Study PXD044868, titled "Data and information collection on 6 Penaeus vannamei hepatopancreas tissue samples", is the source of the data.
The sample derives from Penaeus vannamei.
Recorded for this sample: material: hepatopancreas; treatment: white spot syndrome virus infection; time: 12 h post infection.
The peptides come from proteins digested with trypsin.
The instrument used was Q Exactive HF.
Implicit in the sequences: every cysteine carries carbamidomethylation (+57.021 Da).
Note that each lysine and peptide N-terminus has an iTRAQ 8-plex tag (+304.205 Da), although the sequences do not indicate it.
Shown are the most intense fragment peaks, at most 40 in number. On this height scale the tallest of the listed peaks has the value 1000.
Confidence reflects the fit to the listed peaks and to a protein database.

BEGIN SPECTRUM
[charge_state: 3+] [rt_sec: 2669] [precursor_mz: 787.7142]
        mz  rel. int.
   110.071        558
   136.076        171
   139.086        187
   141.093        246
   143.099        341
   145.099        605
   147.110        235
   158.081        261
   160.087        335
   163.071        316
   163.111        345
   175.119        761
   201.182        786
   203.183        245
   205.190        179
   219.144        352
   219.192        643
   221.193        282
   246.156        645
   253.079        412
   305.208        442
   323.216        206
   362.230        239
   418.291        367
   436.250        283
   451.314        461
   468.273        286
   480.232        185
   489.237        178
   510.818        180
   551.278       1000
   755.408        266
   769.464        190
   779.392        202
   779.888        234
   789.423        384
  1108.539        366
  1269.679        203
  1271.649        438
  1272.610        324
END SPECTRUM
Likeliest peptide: MDPNQSEAVIIEHGPEFSG
Est. probability: 0.35
Runners-up: n/a
Labelled peaks: 110.071 = imm(H) | 163.071 = y(2) | 436.250 = b(1) | 551.278 = b(2)